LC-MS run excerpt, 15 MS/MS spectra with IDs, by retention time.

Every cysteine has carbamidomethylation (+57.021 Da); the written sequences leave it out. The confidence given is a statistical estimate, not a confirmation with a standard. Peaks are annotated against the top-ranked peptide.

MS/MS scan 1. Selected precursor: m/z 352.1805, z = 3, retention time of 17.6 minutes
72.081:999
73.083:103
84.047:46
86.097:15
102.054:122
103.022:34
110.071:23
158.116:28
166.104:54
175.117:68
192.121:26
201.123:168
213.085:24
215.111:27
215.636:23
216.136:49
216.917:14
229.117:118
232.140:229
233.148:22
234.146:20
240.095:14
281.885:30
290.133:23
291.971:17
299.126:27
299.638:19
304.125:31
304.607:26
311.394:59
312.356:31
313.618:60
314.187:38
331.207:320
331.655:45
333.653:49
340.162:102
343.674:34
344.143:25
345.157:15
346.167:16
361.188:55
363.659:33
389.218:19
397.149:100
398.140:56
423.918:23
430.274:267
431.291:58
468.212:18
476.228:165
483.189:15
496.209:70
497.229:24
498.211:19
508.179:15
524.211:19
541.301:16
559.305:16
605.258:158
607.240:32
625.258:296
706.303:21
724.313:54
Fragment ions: 72.081: immonium V | 73.083: immonium V 13C | 102.054: immonium E | 110.071: immonium H | 166.104: y3 2+ | 175.117: y1 | 201.123: internal-VE-CO | 215.111: y2-NH3 | 229.117: internal-VE | 232.140: y2 | 304.125: b6-H2O 2+ | 314.187: y3-NH3 | 331.207: y3 | 344.143: internal-DVE | 397.149: b4 | 430.274: y4 | 496.209: b5 | 541.301: y5-H2O | 559.305: y5 | 607.240: b6-H2O | 625.258: b6 | 706.303: b7-H2O | 724.313: b7
Plausible peptides:
1. SGHDVEVVGR [0.99]
PTMs: none
Measured neutral mass: 1053.520 Da

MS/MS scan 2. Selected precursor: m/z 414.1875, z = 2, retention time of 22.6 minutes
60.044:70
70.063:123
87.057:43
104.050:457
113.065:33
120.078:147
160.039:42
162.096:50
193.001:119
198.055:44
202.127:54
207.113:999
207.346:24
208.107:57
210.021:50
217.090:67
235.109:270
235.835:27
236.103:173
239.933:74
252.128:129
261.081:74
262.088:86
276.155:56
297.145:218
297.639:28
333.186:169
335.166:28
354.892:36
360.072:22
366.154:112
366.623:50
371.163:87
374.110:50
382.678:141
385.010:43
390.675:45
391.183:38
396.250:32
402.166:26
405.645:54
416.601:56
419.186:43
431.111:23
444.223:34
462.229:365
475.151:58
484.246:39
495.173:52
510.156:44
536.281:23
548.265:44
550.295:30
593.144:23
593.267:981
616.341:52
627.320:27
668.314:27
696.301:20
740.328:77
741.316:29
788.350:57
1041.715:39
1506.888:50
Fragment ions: 60.044: a1 | 104.050: immonium M | 207.113: a2 | 235.109: b2 | 297.145: y5 2+ | 333.186: y3 | 366.154: b3 | 444.223: y4-H2O | 462.229: y4 | 593.267: y5 | 740.328: y6
Plausible peptides:
1. SFMEGTR [0.90]
PTMs: none
From protein: Aminopeptidase (pepB5, I3RAA3)
Measured neutral mass: 826.360 Da

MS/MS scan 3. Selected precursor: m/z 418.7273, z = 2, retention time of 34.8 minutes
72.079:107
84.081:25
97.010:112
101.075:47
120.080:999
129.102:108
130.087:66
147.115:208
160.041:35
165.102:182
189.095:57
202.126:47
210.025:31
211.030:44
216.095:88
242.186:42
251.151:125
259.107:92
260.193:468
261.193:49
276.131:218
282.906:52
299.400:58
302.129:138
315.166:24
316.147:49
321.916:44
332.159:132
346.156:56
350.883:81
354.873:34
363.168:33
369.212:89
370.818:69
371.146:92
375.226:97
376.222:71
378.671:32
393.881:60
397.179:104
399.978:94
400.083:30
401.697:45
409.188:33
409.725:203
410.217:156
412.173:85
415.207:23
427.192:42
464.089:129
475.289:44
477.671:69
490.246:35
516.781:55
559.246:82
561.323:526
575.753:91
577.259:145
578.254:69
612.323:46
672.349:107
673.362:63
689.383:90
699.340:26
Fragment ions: 72.079: immonium V | 84.081: immonium K-NH3 | 120.080: immonium F | 129.102: y1-H2O | 130.087: y1-NH3 | 147.115: y1 | 216.095: internal-QS | 242.186: y2-H2O | 259.107: b2-NH3 | 260.193: y2 | 276.131: b2 | 315.166: internal-QSV | 363.168: b3 | 375.226: y3 | 409.725: p-H2O 2+ | 410.217: p-NH3 2+ | 559.246: b5-H2O | 561.323: y5 | 577.259: b5 | 672.349: y6-NH3 | 689.383: y6
Plausible peptides:
1. FQSVDIK [0.99]
PTMs: none
From protein: Arylsulfatase (aslA, I3R4Y1)
Measured neutral mass: 835.440 Da

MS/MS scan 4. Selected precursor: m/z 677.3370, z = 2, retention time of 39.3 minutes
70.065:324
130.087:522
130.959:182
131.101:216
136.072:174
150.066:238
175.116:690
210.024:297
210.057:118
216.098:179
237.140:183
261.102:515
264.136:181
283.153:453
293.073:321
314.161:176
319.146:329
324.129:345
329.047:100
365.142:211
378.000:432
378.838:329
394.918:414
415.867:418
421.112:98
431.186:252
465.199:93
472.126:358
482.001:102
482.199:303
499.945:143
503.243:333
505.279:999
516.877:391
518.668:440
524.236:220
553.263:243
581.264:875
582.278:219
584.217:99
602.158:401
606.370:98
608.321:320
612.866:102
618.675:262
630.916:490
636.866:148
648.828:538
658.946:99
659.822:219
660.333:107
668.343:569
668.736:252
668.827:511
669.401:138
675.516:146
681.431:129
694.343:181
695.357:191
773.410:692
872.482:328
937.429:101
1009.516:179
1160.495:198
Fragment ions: 175.116: y1 | 216.098: b3 | 482.199: b5 | 505.279: y8 2+ | 581.264: b6 | 648.828: y11 2+ | 660.333: y5 | 668.343: p-H2O 2+ | 668.827: p-NH3 2+ | 694.343: b7 | 773.410: y6 | 872.482: y7 | 937.429: b9
Plausible peptides:
1. GGTEHVINELER [0.99]
PTMs: none
Measured neutral mass: 1352.659 Da

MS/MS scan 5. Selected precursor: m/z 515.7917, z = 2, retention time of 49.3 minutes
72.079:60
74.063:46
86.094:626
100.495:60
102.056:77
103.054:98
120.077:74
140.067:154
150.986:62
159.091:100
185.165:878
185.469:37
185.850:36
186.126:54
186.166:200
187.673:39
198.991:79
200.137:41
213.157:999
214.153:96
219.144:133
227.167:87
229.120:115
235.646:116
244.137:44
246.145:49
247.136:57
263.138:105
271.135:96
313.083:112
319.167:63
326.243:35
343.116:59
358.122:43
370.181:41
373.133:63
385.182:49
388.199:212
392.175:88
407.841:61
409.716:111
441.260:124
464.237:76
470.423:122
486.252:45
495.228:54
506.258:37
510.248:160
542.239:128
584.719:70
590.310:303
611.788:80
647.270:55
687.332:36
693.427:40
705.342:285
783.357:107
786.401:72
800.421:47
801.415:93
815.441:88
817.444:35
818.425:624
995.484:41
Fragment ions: 72.079: immonium V | 185.165: a2 | 213.157: b2 | 229.120: internal-ID | 326.243: b3 | 409.716: y8 2+ | 590.310: y6 | 687.332: y7-H2O | 705.342: y7 | 800.421: y8-H2O | 818.425: y8
Plausible peptides:
1. LVIDGTLDGK [0.90]
PTMs: none
From protein: HTH domain-containing protein (HFX_1636, I3R532)
Measured neutral mass: 1029.569 Da

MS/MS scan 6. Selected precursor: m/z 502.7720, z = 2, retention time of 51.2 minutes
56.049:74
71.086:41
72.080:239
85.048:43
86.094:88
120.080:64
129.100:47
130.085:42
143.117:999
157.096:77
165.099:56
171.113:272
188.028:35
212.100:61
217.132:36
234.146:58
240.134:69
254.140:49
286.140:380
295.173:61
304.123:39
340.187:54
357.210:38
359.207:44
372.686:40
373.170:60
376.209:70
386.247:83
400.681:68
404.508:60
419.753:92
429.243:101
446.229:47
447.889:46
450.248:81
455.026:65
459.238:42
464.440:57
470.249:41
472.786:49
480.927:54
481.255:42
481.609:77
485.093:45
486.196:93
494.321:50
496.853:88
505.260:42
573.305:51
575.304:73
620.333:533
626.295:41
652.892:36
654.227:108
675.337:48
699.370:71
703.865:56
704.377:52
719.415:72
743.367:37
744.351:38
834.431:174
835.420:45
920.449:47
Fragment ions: 72.080: immonium V | 86.094: immonium L/I | 130.085: y1-NH3 | 143.117: a2 | 171.113: b2 | 286.140: b3 | 620.333: y5 | 719.415: y6 | 834.431: y7
Plausible peptides:
1. GLDVPNYVK [0.90]
PTMs: none
From protein: Aconitate hydratase (acnA, I3R1X8)
Measured neutral mass: 1003.529 Da

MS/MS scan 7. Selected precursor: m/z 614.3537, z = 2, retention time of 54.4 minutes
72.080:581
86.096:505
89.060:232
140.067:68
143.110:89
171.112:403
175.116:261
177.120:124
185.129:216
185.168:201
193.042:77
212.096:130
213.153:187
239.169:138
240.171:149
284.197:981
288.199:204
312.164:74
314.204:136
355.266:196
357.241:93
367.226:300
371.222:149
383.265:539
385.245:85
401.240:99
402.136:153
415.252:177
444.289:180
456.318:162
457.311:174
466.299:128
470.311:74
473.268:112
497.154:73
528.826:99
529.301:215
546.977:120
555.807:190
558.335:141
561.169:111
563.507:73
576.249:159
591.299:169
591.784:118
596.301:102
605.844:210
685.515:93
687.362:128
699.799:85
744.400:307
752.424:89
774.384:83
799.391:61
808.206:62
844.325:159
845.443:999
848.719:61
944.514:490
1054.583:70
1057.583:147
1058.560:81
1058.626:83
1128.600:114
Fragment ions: 72.080: immonium V | 86.096: immonium L/I | 171.112: b2 | 175.116: y1 | 185.129: internal-AL | 284.197: b3 | 288.199: y2 | 314.204: internal-LVT | 355.266: a4 | 383.265: b4 | 385.245: internal-ALVT | 444.289: y4 | 466.299: b5-H2O | 529.301: y10 2+ | 555.807: y11-H2O 2+ | 558.335: y5 | 605.844: p-NH3 2+ | 687.362: y6 | 744.400: y7 | 845.443: y8 | 944.514: y9 | 1057.583: y10
Plausible peptides:
1. VALVTGENGVLR [0.99]
PTMs: none
From protein: Putative selenoprotein (HFX_1008, I3R3B6)
Measured neutral mass: 1226.693 Da

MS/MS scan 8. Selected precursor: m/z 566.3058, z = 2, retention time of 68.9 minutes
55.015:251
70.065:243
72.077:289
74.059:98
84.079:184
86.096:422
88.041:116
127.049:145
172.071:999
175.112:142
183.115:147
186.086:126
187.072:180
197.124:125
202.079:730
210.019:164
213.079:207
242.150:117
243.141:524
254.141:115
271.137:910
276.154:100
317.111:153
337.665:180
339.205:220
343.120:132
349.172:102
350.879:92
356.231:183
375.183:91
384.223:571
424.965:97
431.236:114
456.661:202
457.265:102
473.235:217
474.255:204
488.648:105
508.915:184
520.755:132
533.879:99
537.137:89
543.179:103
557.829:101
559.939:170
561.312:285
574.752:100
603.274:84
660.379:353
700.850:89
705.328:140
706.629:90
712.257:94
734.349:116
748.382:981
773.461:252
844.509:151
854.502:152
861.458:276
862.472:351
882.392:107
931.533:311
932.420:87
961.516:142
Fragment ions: 70.065: immonium P | 72.077: immonium V | 84.079: immonium K-NH3 | 86.096: immonium L/I | 172.071: b2 | 243.141: a3 | 271.137: b3 | 276.154: y2 | 384.223: b4 | 431.236: y7 2+ | 748.382: y6 | 861.458: y7
Plausible peptides:
1. GNVIPDFIEK [0.85]
PTMs: none
From protein: NAD-dependent epimerase/dehydratase family protein (galE, I3R3T7)
Measured neutral mass: 1130.597 Da
Another precursor seems to contribute: SNSAIVSLWR [z=2] - 202.079: b2 | 473.235: b5 | 561.312: y4 | 660.379: y5 | 773.461: y6 | 931.533: y8

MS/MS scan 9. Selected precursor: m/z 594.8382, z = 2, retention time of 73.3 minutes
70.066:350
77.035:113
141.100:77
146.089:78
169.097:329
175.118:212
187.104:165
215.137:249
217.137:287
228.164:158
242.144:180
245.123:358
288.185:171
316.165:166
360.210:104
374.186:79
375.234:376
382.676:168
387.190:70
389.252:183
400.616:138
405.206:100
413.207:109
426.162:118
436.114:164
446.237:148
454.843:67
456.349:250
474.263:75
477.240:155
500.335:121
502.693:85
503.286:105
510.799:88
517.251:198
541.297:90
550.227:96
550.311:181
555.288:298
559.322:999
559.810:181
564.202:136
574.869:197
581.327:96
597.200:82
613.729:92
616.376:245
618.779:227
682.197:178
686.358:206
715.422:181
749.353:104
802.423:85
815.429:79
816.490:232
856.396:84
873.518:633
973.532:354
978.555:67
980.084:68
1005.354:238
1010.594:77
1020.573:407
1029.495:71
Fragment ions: 70.066: immonium P | 141.100: a2 | 169.097: b2 | 175.118: y1 | 316.165: b3 | 375.234: y3 | 503.286: y4 | 510.799: y9 2+ | 550.311: y10-H2O 2+ | 555.288: b6-H2O | 559.322: y10 2+ | 616.376: y5 | 816.490: y7 | 873.518: y8 | 1020.573: y9
Plausible peptides:
1. APFGTVLQSIR [0.99]
PTMs: none
From protein: Branched-chain amino acid ABC transporter permease (livH-9, I3RB77)
Measured neutral mass: 1187.662 Da

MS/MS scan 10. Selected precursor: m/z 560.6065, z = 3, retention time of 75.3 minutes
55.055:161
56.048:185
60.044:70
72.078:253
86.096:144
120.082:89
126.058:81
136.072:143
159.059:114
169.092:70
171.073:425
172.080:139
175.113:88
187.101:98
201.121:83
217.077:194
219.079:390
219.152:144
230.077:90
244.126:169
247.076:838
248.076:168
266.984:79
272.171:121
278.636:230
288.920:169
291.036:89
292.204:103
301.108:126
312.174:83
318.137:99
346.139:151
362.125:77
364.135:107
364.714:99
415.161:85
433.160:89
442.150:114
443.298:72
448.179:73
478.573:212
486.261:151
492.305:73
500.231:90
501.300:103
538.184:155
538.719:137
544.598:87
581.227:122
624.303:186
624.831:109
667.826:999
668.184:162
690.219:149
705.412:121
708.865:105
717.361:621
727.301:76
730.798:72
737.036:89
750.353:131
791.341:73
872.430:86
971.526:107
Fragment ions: 60.044: immonium S | 72.078: immonium V | 120.082: immonium F | 219.079: a2 | 247.076: b2 | 272.171: y2 | 346.139: b3 | 415.161: b4-H2O | 486.261: y8 2+ | 667.826: y11 2+ | 708.865: y12-NH3 2+ | 717.361: y12 2+ | 872.430: y7 | 971.526: y8
Plausible peptides:
1. DMVSEFVDEEVKPR [0.85]
PTMs: none
From protein: Acyl-CoA dehydrogenase (acd, I3R3Q8)
Measured neutral mass: 1678.798 Da

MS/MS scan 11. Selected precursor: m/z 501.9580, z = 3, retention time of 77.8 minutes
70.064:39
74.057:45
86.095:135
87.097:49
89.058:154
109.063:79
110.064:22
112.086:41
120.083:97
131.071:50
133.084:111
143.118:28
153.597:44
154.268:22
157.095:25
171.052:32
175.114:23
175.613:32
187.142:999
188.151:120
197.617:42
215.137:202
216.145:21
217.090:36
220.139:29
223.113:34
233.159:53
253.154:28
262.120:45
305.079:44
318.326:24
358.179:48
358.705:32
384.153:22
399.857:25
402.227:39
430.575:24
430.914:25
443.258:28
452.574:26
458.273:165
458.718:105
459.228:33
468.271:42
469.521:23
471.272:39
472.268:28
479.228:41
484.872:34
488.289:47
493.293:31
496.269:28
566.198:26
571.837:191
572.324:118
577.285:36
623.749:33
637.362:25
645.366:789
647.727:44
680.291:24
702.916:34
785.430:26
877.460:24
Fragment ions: 70.064: immonium P | 86.095: immonium L/I | 112.086: immonium R-NH3 | 120.083: immonium F | 187.142: a2 | 215.137: b2 | 262.120: internal-FN | 458.273: y8 2+ | 459.228: b4-NH3 | 488.289: internal-LFNL | 571.837: y10 2+ | 645.366: y11 2+ | 785.430: y7-NH3
Plausible peptides:
1. TLFNLISSRPSIR [0.90]
PTMs: none
From protein: Alpha/beta hydrolase (mhpC, I3R2R5)
Measured neutral mass: 1502.852 Da

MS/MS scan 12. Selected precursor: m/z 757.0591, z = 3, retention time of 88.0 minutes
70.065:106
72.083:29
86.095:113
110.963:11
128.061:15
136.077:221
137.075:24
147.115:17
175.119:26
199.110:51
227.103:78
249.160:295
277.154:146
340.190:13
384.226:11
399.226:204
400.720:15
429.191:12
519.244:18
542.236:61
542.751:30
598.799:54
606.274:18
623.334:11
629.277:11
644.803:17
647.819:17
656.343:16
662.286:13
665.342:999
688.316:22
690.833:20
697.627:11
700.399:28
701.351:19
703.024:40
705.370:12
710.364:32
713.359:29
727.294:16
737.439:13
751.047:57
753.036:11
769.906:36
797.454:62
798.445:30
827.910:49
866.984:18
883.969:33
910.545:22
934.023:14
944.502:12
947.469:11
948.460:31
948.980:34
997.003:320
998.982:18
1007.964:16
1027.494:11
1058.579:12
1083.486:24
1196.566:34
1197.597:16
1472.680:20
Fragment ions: 70.065: immonium P | 86.095: immonium L/I | 136.077: immonium Y | 175.119: y1 | 227.103: internal-PE | 249.160: a2 | 277.154: b2 | 399.226: y7 2+ | 700.399: y6 | 713.359: y12 2+ | 751.047: p-H2O 3+ | 769.906: y13 2+ | 797.454: y7 | 883.969: y15 2+ | 910.545: y8 | 997.003: y17 2+
Plausible peptides:
1. YLPEIDLDREDIPPSLIDR [0.90]
PTMs: none
From protein: AAA family ATPase (aaa, I3R764)
Measured neutral mass: 2268.155 Da

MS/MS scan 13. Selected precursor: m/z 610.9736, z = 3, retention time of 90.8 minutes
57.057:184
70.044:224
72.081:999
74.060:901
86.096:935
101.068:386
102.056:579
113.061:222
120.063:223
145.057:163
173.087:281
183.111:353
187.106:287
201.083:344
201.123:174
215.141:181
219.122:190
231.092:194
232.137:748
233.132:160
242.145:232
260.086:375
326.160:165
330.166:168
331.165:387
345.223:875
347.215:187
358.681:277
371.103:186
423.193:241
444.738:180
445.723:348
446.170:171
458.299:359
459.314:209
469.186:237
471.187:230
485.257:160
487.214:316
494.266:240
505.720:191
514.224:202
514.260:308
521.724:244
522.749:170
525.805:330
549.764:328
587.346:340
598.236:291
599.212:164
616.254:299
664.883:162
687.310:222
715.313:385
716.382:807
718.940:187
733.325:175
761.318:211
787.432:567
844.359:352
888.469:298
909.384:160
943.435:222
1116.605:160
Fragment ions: 72.081: immonium V | 74.060: immonium T | 86.096: immonium L/I | 102.056: immonium E | 183.111: internal-VT-H2O | 201.123: internal-VT | 232.137: y2 | 260.086: b3 | 330.166: internal-EVT | 345.223: y3 | 444.738: y8 2+ | 458.299: y4 | 485.257: internal-EELI | 487.214: b5 | 494.266: y9 2+ | 587.346: y5 | 598.236: b6-H2O | 616.254: b6 | 715.313: b7 | 716.382: y6 | 787.432: y7 | 844.359: b8 | 888.469: y8 | 943.435: b9 | 1116.605: y10
Plausible peptides:
1. SGDVQEVEVTAEELIGR [0.99]
PTMs: none
From protein: NAD-dependent epimerase/dehydratase family protein (kefC, I3R641)
Measured neutral mass: 1829.899 Da

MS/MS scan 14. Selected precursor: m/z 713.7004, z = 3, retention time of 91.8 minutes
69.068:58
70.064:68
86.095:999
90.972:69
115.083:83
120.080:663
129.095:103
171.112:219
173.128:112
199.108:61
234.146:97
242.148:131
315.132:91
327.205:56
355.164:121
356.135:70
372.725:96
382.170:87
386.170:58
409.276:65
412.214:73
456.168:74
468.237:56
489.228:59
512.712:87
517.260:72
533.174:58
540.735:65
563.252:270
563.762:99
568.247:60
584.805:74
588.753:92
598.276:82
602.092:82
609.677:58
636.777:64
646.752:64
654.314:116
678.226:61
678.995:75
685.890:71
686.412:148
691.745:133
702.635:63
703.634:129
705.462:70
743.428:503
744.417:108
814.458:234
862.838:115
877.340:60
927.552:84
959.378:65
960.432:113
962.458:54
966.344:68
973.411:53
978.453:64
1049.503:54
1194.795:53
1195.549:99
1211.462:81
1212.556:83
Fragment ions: 70.064: immonium P | 86.095: immonium L/I | 120.080: immonium F | 171.112: b2 | 234.146: y2 | 242.148: b3 | 315.132: internal-ANE | 355.164: internal-AGPE | 686.412: y6 | 743.428: y7 | 814.458: y8 | 927.552: y9 | 960.432: b10-H2O | 978.453: b10 | 1195.549: b12-NH3 | 1212.556: b12
Plausible peptides:
1. AVANETSASFFSIAGPEIISK [0.90]
PTMs: none
From protein: AAA family ATPase (aaa, I3R764)
Measured neutral mass: 2138.079 Da

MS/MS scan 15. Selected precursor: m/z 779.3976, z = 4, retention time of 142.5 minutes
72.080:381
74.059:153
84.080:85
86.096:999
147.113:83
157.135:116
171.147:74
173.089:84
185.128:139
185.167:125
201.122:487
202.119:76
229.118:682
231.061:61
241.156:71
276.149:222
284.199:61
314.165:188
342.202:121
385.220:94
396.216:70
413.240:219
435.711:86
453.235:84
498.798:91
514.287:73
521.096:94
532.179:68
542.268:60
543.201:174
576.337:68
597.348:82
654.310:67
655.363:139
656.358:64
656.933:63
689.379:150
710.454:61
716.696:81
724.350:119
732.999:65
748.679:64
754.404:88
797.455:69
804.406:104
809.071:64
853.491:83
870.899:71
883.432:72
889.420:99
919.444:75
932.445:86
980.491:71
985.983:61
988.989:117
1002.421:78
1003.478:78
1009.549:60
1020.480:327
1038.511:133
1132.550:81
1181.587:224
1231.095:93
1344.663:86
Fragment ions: 72.080: immonium V | 74.059: y1 2+ | 84.080: immonium K-NH3 | 86.096: immonium L/I | 147.113: y1 | 185.128: internal-LA | 201.122: a2 | 229.118: b2 | 231.061: internal-DD | 342.202: b3 | 413.240: b4 | 453.235: y8 2+ | 655.363: b6 | 689.379: y6 | 804.406: y7 | 853.491: b8 | 932.445: y17 2+ | 980.491: y18-NH3 2+ | 988.989: y18 2+ | 1003.478: y9-NH3 | 1020.480: y9 | 1038.511: y19 2+
Plausible peptides:
1. DLLAELVVDAVLAVKDDDSIDTDNVSIEK [0.90]
PTMs: none
Measured neutral mass: 3113.561 Da

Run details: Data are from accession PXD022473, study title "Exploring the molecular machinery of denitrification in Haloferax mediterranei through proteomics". The analysed material came from Haloferax mediterranei ATCC 33500. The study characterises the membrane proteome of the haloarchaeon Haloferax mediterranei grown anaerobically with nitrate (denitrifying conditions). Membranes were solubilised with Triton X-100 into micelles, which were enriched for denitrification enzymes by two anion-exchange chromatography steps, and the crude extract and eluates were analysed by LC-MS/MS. Recorded for this sample: strain: R-4 (ATCC 33500); material: membrane fraction (detergent micelles); genotype: wild type; treatment: anaerobic with 50 mM nitrate (denitrifying); time: 6 days anaerobic incubation; medium: 20% salt water with 0.5% yeast extract; extract: Triton X-100 solubilised membrane proteins; method: reversed-phase peptide LC, positive ESI QTOF, Auto MS/MS. Digest: trypsin. How were the ions fragmented? By CID.